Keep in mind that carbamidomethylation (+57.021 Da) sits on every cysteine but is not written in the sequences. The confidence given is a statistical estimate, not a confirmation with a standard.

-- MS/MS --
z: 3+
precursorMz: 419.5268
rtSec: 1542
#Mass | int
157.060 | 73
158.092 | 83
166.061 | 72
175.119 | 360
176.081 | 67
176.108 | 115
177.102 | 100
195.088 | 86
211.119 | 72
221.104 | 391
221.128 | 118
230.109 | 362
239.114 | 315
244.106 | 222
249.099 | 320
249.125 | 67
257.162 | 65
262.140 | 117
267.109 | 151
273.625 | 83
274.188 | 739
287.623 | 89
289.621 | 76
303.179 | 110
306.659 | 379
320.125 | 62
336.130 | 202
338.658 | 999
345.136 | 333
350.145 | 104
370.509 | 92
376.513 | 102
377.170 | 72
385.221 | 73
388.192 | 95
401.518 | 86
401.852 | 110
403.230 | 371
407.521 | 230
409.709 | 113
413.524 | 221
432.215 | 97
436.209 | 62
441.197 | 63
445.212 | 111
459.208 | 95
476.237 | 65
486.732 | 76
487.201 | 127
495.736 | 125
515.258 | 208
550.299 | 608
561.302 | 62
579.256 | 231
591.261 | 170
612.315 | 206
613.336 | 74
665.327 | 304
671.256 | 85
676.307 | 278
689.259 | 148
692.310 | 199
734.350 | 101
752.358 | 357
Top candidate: EHTHSDFEVR (confidence 0.99)
Mods: none | Error: +0.3 ppm | Matched intensity: 47% | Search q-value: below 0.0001 | Source protein: Acireductone dioxygenase (mtnD, O67785) | Protein positions: 94-103 | Taxon: Aquifex aeolicus | Measured neutral mass: 1255.559 Da
Fragment assignments:
y1-17: 158.092
y1: 175.119
a2: 239.114
b4-18(2+): 244.106
b2-18: 249.099
y2-17: 257.162
b2: 267.109
y2: 274.188
b5-18(2+): 287.623
b6-18(2+): 345.136
b3-18: 350.145
y9(3+): 376.513
y3-18: 385.221
y3: 403.230
parent-18(3+): 413.524
y7-18(2+): 436.209
y7(2+): 445.212
y8-18(2+): 486.732
b4-18: 487.201
y8(2+): 495.736
y4: 550.299
y5: 665.327
b6-18: 689.259
y6-18: 734.350
y6: 752.358

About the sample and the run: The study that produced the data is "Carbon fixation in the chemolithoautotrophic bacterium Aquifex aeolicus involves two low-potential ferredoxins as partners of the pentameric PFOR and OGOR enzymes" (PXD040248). Sample: Aquifex aeolicus. Recorded for this sample: strain: VF5; material: cells; medium: SME mineral medium with thiosulfate under H2/CO2; time: late exponential phase; extract: total protein extract (5% SDS), S-Trap digestion. Proteins were proteolysed with trypsin. Measured on Q Exactive (HCD).